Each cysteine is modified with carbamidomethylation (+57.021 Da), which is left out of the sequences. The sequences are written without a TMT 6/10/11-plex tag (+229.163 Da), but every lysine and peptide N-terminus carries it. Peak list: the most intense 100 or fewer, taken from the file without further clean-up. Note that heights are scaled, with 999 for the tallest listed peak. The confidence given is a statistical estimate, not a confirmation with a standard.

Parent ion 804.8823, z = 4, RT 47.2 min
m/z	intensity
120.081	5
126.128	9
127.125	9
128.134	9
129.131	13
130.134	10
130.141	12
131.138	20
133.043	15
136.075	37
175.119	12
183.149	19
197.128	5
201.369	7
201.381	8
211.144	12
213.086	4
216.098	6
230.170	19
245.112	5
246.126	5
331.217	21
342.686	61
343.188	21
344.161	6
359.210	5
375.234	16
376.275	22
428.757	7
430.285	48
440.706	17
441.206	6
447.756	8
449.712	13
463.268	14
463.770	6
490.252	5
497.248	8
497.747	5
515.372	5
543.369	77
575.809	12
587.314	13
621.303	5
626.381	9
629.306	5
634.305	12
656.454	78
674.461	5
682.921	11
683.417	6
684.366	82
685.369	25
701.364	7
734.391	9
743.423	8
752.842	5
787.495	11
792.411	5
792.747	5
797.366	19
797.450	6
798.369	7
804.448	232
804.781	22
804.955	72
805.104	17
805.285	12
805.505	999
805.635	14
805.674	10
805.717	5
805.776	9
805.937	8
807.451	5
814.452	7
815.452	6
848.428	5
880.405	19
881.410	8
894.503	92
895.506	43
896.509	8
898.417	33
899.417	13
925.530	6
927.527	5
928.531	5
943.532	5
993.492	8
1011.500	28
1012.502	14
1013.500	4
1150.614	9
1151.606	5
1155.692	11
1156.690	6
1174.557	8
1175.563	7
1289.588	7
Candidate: EMSGYTIYDNTSNNTECLPLPPDSLR - confident
Modifications: only the fixed ones
Precursor error: +1.5 ppm
Share of listed intensity explained: 29%
Protein match: Class I SAM-dependent methyltransferase (E8L03_13100, A0ABX6NHS8)
Residues: 46-71
Order not fixed by the main ion series: S3-G4, N10-L18, P22-D23, S24-L25
Identified fragments: y1 175.119, y3 375.234, y5 587.314, y6 684.366, y6²⁺ 342.686, y7 797.450, y8 894.503, y8²⁺ 447.756, b1 359.210, b2 490.252, b4 634.305, b5 797.366, b6 898.417, b7 1011.500, b8 1174.557, b9 1289.588, b6-H2O 880.405, b7-H2O 993.492, a1 331.217, internal LP-CO 183.149, internal LP 211.144, internal PD 213.086, internal NT 216.098, imm C(cam) 133.043, imm Y 136.075, tag ion 230.170, reporter ion 126.128, reporter ion 127.125, reporter ion 128.134, reporter ion 129.131, reporter ion 130.134, reporter ion 130.141, reporter ion 131.138, y6²⁺ M+1 343.188, y6 M+1 685.369, b5 M+1 798.369, b6-H2O M+1 881.410, y8 M+1 895.506, y8 M+2 896.509, b6 M+1 899.417, b7 M+1 1012.502, b7 M+2 1013.500, b8 M+1 1175.563

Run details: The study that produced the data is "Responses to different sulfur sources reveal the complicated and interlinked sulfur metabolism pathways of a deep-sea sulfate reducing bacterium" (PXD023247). This one is from Oceanidesulfovibrio marinus. The sample was digested using trypsin. Instrument: Q Exactive Plus; fragmentation: HCD.